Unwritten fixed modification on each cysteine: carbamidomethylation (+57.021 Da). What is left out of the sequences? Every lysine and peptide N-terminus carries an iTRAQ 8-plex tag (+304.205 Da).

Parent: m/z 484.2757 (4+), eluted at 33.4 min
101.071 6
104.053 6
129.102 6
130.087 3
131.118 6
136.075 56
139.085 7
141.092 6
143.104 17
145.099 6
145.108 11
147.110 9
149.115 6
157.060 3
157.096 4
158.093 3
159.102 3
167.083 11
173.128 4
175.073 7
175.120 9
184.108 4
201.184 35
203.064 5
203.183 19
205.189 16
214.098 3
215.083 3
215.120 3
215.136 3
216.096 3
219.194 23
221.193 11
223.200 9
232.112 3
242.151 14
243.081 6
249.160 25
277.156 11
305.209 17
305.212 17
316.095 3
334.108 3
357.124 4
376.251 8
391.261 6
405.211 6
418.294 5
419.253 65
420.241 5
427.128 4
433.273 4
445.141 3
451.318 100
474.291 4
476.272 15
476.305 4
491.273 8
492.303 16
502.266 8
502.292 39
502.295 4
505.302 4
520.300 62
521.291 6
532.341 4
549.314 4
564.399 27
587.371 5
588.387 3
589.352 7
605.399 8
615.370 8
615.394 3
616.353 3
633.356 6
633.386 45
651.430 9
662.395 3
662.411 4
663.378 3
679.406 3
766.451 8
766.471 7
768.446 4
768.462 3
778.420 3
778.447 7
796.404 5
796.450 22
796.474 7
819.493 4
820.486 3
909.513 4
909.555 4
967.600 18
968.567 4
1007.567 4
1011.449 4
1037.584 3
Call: NTLYLQMDSLK
Conf.: 95%
Lower-ranked matches: nothing close
PTMs: only the fixed ones | Chemical formula: C72[13C]14H144N20[15N]2O25S | Error: -3.5 ppm | Explained intensity: 52% | Cleavages seen: 10 of 10 | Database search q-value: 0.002
Peak identities:
immonium Q 101.071
immonium M 104.053
immonium Y 136.075
int. DS 203.064
int. TL 215.136
int. LQ 242.151
intact tag 305.212
int. MDS-H2O 316.095
int. MDS 334.108
a1 391.261
int. YLQ 405.211
b1 419.253
y1 451.318
a2 492.303
b2-H2O 502.292
b2 520.300
y2 564.399
a3 605.399
b3-H2O 615.370
b3-NH3 616.353
b3 633.386
y3 651.430
y4 766.471
a4 768.446
b4-H2O 778.447
b4 796.450
b5 909.513
b6 1037.584

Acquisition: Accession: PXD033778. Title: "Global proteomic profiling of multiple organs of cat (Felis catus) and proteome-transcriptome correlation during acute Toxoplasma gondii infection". Sample source (organism): Felis catus. Sample conditions: time: 7 days post-infection. Enzyme used for proteolysis: trypsin. Run on TripleTOF 5600.